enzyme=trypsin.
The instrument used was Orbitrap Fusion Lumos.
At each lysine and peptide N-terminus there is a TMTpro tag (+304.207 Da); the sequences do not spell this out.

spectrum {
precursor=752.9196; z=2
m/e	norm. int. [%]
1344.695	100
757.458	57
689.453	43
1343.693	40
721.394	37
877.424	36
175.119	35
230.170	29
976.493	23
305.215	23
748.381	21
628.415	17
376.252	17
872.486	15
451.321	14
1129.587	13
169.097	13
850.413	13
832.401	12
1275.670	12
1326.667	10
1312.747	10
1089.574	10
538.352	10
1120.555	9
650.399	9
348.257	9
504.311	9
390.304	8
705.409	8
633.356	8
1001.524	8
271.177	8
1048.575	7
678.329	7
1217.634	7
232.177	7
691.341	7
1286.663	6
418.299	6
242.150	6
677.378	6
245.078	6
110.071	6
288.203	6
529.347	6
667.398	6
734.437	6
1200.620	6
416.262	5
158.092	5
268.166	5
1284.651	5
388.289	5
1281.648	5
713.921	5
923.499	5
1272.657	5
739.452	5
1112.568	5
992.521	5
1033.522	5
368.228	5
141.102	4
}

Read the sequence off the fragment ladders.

Precursor (2+) at m/z 752.9196: neutral mass 1503.825 Da.

y ladder (C-terminus first), start = water + proton (19.018):
y1 175.119: +156.101 = R
y2 288.203: +113.084 = L/I
y3 416.262: +128.059 = Q
y4 529.347: +113.085 = L/I
y5 628.415: +99.068 = V
y6 757.458: +129.043 = E
y7 872.486: +115.028 = D
y8 1001.524: +129.038 = E
y9 1129.587: +128.063 = Q
Between the last y ion and the whole peptide (MH+): 375.24 = A with the terminal +304.21

b ladder (N-terminus first), start = proton (1.007):
b1 376.252: +375.245 = A with the terminal +304.21
b2 504.311: +128.059 = Q
b3 633.356: +129.045 = E
b4 748.381: +115.025 = D
b5 877.424: +129.043 = E
b6 976.493: +99.069 = V
b7 1089.574: +113.081 = L/I
b8 1217.634: +128.060 = Q
MH+ - H2O - last b ion: 269.19 = perhaps L/I + R (order unknown)

The match is the peptide AQEDEVLQLR. Its calculated mass is 1503.822 Da. The masses do not tell L from I, so that choice is not read from the ladders.

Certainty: 99%
Fragment matches: 158.092 [y1-NH3] | 175.119 [y1] | 271.177 [y2-NH3] | 288.203 [y2] | 305.215 [whole tag] | 348.257 [a1] | 376.252 [b1] | 416.262 [y3] | 504.311 [b2] | 529.347 [y4] | 628.415 [y5] | 633.356 [b3] | 739.452 [y6-H2O] | 748.381 [b4] | 757.458 [y6] | 872.486 [y7] | 877.424 [b5] | 976.493 [b6] | 1001.524 [y8] | 1089.574 [b7] | 1112.568 [y9-NH3] | 1129.587 [y9] | 1217.634 [b8]